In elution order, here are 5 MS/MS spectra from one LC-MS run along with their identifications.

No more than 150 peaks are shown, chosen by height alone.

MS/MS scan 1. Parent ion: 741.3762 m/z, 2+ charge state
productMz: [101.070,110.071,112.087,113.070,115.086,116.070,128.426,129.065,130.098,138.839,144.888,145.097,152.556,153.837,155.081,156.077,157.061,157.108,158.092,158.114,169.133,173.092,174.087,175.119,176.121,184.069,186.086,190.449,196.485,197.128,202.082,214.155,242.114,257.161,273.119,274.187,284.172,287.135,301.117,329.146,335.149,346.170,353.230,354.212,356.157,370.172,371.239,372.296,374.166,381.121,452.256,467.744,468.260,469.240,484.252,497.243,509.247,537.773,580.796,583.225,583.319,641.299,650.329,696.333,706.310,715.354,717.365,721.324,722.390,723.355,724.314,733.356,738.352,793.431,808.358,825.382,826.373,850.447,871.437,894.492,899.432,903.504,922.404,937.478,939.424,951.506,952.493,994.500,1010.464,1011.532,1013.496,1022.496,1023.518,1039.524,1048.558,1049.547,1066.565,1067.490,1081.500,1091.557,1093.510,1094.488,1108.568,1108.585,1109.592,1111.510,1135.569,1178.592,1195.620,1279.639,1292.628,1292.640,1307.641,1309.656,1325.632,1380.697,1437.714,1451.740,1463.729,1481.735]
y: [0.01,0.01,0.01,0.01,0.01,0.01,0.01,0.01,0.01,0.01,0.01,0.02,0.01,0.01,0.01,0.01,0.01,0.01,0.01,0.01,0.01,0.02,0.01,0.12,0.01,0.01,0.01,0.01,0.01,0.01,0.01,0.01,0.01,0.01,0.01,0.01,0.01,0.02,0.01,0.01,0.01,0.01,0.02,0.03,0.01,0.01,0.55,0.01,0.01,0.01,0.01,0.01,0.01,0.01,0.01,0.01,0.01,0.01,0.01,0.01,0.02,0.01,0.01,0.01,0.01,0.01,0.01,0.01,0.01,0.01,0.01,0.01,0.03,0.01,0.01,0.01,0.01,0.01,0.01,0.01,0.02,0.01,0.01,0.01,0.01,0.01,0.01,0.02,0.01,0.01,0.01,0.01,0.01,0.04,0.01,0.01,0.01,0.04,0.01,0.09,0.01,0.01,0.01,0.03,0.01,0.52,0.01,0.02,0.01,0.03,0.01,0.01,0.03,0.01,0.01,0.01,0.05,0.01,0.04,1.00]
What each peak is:
175.119,y1
274.187,y2
371.239,y3
583.319,y5
1011.532,y10
1108.585,y11
1195.620,y12
1309.656,y13
1380.697,y14
173.092,b2
287.135,b3
374.166,b4
899.432,b10
1111.510,b12
1307.641,b14
157.108,y1-H2O
158.092,y1-NH3
257.161,y2-NH3
353.230,y3-H2O
354.212,y3-NH3
468.260,y4-H2O
469.240,y4-NH3
722.390,y6-NH3
793.431,y7-NH3
850.447,y8-NH3
937.478,y9-NH3
994.500,y10-NH3
1091.557,y11-NH3
1178.592,y12-NH3
1292.628,y13-NH3
155.081,b2-H2O
356.157,b4-H2O
1093.510,b12-H2O
1094.488,b12-NH3
145.097,a2
346.170,a4
871.437,a10
1279.639,a14
1481.735,parent
101.070,internal GA-CO
129.065,internal GA
169.133,internal PV-CO
174.087,internal NS-CO
186.086,internal AN
197.128,internal PV
202.082,internal NS
242.114,internal SPG
273.119,internal ANS
329.146,internal SPGS
370.172,internal ANSP
112.087,imm(R-NH3)
176.121,y1+i
1109.592,y11+i
Leading candidate: TANSPGSGARPDPVR
Conf.: highly likely, 90%
Chemical formula: C60H100N22O22 | Precursor error: -0.3 ppm | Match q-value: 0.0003 | Residues the ladder does not order: G6-R10, P11-D12

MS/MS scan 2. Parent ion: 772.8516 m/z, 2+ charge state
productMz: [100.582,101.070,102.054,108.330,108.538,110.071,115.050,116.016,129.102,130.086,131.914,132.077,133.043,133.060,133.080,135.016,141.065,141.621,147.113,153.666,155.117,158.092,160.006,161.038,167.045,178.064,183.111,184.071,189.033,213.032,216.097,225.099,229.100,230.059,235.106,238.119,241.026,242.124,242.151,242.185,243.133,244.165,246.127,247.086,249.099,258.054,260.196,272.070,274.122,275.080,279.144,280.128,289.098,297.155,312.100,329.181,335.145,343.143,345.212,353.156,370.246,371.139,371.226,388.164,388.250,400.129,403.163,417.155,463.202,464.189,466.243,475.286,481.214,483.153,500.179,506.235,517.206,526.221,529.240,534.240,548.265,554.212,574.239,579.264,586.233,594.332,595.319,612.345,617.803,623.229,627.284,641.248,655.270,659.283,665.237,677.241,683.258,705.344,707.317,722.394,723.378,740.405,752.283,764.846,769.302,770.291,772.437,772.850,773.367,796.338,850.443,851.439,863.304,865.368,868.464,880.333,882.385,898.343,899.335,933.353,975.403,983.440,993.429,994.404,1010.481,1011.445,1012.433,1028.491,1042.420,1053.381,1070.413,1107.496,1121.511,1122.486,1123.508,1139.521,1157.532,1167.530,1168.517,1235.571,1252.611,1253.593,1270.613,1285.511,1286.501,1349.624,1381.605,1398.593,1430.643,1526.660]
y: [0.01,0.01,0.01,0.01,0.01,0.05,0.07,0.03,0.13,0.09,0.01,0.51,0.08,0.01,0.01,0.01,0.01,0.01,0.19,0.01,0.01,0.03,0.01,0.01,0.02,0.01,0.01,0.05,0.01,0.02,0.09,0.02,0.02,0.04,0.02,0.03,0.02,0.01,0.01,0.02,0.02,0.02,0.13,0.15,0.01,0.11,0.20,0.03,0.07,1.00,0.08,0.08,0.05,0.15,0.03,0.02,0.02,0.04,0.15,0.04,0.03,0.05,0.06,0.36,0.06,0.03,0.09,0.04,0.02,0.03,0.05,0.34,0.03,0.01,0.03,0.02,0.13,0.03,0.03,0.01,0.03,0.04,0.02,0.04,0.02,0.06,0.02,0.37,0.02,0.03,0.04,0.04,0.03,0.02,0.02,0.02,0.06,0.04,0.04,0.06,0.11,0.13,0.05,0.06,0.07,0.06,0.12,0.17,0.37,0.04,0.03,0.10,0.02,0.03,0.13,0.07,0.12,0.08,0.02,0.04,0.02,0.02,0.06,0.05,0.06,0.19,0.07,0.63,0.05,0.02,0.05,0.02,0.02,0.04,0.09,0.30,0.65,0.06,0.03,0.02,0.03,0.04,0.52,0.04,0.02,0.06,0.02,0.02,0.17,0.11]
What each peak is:
147.113,y1
260.196,y2
388.250,y3
475.286,y4
612.345,y5
740.405,y6
868.464,y7
1028.491,y8
1157.532,y9
1270.613,y10
1430.643,y11
275.080,b2
388.164,b3
517.206,b4
677.241,b5
933.353,b7
1070.413,b8
1285.511,b10
1398.593,b11
129.102,y1-H2O
130.086,y1-NH3
242.185,y2-H2O
370.246,y3-H2O
371.226,y3-NH3
594.332,y5-H2O
595.319,y5-NH3
722.394,y6-H2O
723.378,y6-NH3
850.443,y7-H2O
851.439,y7-NH3
1010.481,y8-H2O
506.235,y8-NH3²⁺
1139.521,y9-H2O
1252.611,y10-H2O
1253.593,y10-NH3
707.317,y11-NH3²⁺
258.054,b2-NH3
371.139,b3-NH3
500.179,b4-NH3
1053.381,b8-NH3
247.086,a2
1042.420,a8
772.850,parent²⁺
216.097,internal SQ
225.099,internal HS
242.151,internal QL
243.133,internal LE
246.127,internal C[Carbamidomethyl]L-CO
274.122,internal C[Carbamidomethyl]L
289.098,internal C[Carbamidomethyl]Q
329.181,internal SQL
335.145,internal QHS-H2O
353.156,internal QHS
403.163,internal C[Carbamidomethyl]LE
417.155,internal C[Carbamidomethyl]QQ
466.243,internal HSQL
481.214,internal QQHS
554.212,internal C[Carbamidomethyl]QQH
101.070,imm(Q)
102.054,imm(E)
110.071,imm(H)
133.043,imm(C(cam))
Leading candidate: NC[Carbamidomethyl]LEC[Carbamidomethyl]QQHSQLK
Conf.: almost certain, 99%
Chemical formula: C61H101N21O22S2 | Precursor error: +1.0 ppm | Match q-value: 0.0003 | Residues the ladder does not order: none

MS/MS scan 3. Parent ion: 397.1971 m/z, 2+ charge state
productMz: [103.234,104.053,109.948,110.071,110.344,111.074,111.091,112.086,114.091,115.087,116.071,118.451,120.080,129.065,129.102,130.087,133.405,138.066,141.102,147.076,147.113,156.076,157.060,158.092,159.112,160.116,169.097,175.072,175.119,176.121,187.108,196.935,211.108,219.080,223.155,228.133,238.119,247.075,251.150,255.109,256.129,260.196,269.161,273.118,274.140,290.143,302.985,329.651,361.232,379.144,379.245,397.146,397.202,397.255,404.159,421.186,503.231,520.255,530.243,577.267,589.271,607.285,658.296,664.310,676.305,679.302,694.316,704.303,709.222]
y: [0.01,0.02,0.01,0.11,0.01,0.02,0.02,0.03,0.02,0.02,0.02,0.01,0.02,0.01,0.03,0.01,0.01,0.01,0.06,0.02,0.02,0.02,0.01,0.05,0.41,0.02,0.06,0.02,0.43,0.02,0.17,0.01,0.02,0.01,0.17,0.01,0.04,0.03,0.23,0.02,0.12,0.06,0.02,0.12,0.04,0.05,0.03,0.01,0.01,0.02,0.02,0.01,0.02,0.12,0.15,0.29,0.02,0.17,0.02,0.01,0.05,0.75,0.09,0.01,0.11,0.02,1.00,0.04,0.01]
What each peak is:
175.119,y1
290.143,y2
421.186,y3
520.255,y4
607.285,y5
694.316,y6
187.108,b2
274.140,b3
158.092,y1-NH3
273.118,y2-NH3
404.159,y3-NH3
503.231,y4-NH3
589.271,y5-H2O
676.305,y6-H2O
169.097,b2-H2O
256.129,b3-H2O
159.112,a2
147.076,internal SS-CO
157.060,internal SS-H2O
175.072,internal SS
219.080,internal MD-CO
247.075,internal MD
104.053,imm(M)
112.086,imm(R-NH3)
160.116,a2+i
176.121,y1+i
Leading candidate: VSSVMDR
Conf.: almost certain, 99%
Chemical formula: C31H56N10O12S | Precursor error: -0.4 ppm | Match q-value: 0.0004 | Residues the ladder does not order: none

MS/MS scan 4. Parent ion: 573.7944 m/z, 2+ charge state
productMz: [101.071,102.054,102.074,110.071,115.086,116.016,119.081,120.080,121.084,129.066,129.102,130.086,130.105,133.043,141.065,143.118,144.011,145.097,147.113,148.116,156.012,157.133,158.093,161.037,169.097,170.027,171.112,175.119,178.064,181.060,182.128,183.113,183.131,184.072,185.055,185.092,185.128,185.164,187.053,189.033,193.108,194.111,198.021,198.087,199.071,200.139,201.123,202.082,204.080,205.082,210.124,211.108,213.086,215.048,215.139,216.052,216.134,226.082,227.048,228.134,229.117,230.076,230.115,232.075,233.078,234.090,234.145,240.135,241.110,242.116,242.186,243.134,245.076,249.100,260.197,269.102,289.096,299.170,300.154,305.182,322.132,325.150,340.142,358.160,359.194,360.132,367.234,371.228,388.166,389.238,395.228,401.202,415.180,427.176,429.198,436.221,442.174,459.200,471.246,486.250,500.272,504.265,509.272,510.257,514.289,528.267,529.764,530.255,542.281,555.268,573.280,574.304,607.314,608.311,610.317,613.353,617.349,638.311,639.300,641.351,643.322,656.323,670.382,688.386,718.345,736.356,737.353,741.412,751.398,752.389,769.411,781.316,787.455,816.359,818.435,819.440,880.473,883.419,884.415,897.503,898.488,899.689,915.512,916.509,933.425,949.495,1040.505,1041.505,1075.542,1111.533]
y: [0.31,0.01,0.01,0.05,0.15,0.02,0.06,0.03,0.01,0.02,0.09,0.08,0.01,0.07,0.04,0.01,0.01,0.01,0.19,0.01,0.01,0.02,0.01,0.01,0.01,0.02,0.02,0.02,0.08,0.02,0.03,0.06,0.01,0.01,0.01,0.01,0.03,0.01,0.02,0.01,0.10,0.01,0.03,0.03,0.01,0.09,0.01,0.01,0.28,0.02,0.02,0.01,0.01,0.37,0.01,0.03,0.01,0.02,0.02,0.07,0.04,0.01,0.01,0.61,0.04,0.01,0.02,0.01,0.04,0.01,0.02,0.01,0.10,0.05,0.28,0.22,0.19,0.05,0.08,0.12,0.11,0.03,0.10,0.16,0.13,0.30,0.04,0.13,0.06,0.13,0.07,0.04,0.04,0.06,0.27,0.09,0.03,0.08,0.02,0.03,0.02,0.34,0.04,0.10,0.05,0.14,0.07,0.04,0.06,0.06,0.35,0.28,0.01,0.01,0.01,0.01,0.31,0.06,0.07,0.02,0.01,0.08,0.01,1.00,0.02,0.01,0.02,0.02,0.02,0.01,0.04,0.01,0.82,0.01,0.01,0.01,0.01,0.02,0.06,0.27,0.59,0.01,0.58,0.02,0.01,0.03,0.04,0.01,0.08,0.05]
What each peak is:
147.113,y1
260.197,y2
389.238,y3
504.265,y4
617.349,y5
688.386,y6
787.455,y7
915.512,y8
1075.542,y9
232.075,b2
360.132,b3
459.200,b4
643.322,b6
129.102,y1-H2O
130.086,y1-NH3
242.186,y2-H2O
371.228,y3-H2O
486.250,y4-H2O
897.503,y8-H2O
898.488,y8-NH3
529.764,y9-NH3²⁺
442.174,b4-NH3
204.080,a2
143.118,internal VA-CO
157.133,internal AL-CO
171.112,internal VA
185.128,internal AL
200.139,internal QV-CO
201.123,internal LD-CO
215.139,internal EI-CO
228.134,internal QV
229.117,internal LD
243.134,internal EI
245.076,internal DE
289.096,internal C[Carbamidomethyl]Q
299.170,internal QVA
300.154,internal ALD
358.160,internal LDE
388.166,internal C[Carbamidomethyl]QV
429.198,internal ALDE
471.246,internal LDEI
101.071,imm(Q)
102.054,imm(E)
133.043,imm(C(cam))
102.074,imm(Q)+i
130.105,y1-H2O+i
148.116,y1+i
205.082,a2+i
233.078,b2+i
916.509,y8+i
Leading candidate: AC[Carbamidomethyl]QVALDEIK
Conf.: almost certain, 99%
Chemical formula: C48H83N13O17S | Precursor error: -0.7 ppm | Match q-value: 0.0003 | Residues the ladder does not order: none

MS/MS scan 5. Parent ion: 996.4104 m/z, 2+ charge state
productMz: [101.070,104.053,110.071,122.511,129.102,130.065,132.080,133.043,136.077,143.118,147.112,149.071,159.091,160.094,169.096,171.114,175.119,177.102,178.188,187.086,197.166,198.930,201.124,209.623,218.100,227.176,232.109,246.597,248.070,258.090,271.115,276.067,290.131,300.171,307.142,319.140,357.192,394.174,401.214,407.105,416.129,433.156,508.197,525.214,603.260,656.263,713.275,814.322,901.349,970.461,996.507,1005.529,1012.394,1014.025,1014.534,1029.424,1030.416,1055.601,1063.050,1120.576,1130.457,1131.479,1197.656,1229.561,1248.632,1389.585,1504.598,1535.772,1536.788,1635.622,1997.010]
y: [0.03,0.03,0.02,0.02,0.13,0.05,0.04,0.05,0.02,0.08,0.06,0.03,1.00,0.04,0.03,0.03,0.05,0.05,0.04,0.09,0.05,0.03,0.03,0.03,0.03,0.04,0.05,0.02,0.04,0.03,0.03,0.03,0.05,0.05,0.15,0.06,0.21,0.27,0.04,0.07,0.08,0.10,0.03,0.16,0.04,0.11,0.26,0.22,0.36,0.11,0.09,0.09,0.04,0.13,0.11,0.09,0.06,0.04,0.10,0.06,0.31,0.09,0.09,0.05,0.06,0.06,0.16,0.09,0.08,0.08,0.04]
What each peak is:
147.112,y1
307.142,y2
394.174,y3
525.214,y4
656.263,y5
713.275,y6
814.322,y7
901.349,y8
1029.424,y9
1130.457,y10
1504.598,y13
1635.622,y14
171.114,b2
357.192,b3
603.260,b5
129.102,y1-H2O
1012.394,y9-NH3
143.118,a2
201.124,internal VT
248.070,internal SC[Carbamidomethyl]
300.171,internal LW
407.105,internal MDC[Carbamidomethyl]
433.156,internal WMD
101.070,imm(Q)
104.053,imm(M)
133.043,imm(C(cam))
159.091,imm(W)
160.094,imm(W)+i
Leading candidate: GLWMDC[Carbamidomethyl]VTQSTGMMSC[Carbamidomethyl]K
Conf.: almost certain, 99%
Chemical formula: C80H130N22O27S5 | Precursor error: -0.8 ppm | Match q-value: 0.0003 | Residues the ladder does not order: G1-L2, C6-V7

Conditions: The proteins underwent trypsin digestion. The instrument was Orbitrap Fusion Lumos.